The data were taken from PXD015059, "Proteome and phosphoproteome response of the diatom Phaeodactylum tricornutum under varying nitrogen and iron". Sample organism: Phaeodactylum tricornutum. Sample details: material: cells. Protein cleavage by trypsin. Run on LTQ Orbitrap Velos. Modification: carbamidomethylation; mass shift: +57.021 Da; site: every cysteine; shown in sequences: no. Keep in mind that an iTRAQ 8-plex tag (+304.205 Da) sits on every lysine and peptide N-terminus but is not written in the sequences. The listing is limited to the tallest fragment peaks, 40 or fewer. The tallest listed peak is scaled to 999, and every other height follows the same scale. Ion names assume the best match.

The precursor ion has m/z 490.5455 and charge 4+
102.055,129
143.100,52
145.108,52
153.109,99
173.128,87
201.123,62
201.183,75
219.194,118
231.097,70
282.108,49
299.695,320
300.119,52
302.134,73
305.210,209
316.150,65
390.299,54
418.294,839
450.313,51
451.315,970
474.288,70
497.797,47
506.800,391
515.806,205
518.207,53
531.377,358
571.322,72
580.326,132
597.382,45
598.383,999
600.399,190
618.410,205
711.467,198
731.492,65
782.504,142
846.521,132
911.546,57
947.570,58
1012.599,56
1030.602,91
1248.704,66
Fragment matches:
y1	451.315
y2	598.383
y2(2+)	299.695
y3	711.467
y4	782.504
y5	911.546
y6	1012.599
y6(2+)	506.800
b1	418.294
b2	531.377
b3	618.410
b4	731.492
b5	846.521
b6	947.570
y6-H2O(2+)	497.797
b3-H2O	600.399
b7-H2O	1030.602
a1	390.299
internal LS-CO	173.128
internal LS	201.123
internal TE	231.097
internal TEA	302.134
internal SLD	316.150
immonium E	102.055
tag ion	305.210
Proposed peptide: ILSLDTTEALFK, probability 0.99
Mods: only the fixed ones
Chemical formula: C76[13C]14H151N19[15N]2O26
Theoretical neutral mass: 1958.1550 Da
Precursor error: -1.0 ppm
Share of listed intensity explained: 83%
Bonds covered: 11 of 11
Source protein: Coatomer subunit alpha (PHATRDRAFT_21929, B7G4Z7)
Location: 619-630
Measured neutral mass: 1958.153 Da